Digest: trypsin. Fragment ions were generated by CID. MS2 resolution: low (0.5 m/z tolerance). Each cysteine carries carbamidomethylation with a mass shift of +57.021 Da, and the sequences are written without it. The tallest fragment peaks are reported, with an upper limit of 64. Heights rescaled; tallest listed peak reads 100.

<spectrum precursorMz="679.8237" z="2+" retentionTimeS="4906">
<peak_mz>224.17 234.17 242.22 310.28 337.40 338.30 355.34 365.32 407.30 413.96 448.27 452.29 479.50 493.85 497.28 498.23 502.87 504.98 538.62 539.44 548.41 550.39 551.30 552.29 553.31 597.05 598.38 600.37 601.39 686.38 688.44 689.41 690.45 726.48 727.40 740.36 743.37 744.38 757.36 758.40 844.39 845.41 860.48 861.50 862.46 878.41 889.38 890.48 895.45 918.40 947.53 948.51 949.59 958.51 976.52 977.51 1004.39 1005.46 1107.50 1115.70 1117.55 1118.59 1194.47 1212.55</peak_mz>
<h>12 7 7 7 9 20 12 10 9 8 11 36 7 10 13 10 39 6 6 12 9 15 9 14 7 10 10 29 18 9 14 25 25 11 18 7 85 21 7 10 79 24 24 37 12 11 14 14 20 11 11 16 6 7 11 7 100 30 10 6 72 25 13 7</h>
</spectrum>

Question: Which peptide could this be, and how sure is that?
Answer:
  QLICTGAYSMSK (confident, 99%)

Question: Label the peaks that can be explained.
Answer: b2-H2O = 224.17; y2 = 234.17; b2 = 242.22; b3-NH3 = 338.30; b3 = 355.34; y3 = 365.32; y4 = 452.29; b4-H2O = 497.28; y9^2+ = 502.87; b5-H2O = 598.38; y6 = 686.38; b7-NH3 = 727.40; y7 = 743.37; y8 = 844.39; y8 13C = 845.41; b8-H2O = 889.38; b8-NH3 = 890.48; b9-H2O = 976.52; y9 = 1004.39; y9 13C = 1005.46; b10-H2O = 1107.50; y10 = 1117.55; y10 13C = 1118.59; b11-H2O = 1194.47

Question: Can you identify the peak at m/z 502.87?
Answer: The peak at m/z 502.87 is assigned to y9^2+, which represents the last 9 residues (CTGAYSMSK), charge 2+.

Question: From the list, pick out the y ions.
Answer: y2, y3, y4, y6, y7, y8, y9 and y10.